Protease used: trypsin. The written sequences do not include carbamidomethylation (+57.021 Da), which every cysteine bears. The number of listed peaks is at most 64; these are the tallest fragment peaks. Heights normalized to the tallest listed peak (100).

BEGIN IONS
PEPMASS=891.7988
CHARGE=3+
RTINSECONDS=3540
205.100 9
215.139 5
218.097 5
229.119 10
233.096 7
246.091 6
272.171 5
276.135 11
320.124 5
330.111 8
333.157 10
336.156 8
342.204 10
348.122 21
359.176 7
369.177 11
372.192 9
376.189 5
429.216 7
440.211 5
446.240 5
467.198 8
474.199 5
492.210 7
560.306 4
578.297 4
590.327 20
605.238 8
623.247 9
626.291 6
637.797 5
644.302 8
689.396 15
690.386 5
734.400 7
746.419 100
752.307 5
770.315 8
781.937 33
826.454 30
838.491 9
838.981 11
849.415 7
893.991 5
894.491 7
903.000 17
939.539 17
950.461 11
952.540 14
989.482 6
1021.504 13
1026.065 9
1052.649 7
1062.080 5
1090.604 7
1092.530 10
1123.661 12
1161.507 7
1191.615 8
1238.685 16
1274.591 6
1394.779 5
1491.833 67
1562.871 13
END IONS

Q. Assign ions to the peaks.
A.
590.327 → y(5)
689.396 → y(6) +V
826.454 → y(7) +H
939.539 → y(8) +L
1123.661 → y(10) +AL
1238.685 → y(11) +D
1394.779 → y(13) +GV
1491.833 → y(14) +P
746.419 → y(14)^2
1562.871 → y(15) +A
781.937 → y(15)^2
903.000 → y(17)^2 +EL
952.540 → y(18)^2 +V
1026.065 → y(19)^2 +F
233.096 → b(2) +MT
348.122 → b(3) +D
623.247 → b(6) +FGA
770.315 → b(7) +F
893.991 → y(17)-18^2
894.491 → y(17)-17^2
330.111 → b(3)-18
605.238 → b(6)-18
752.307 → b(7)-18
205.100 → a(2)
229.119 → int VE
276.135 → int FGA
320.124 → int DFG
342.204 → int VEL
369.177 → int PGVD
376.189 → int FVE

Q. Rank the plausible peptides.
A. MTDFGAFVELAPGVDALLHVSQISR
Confidence: 0.99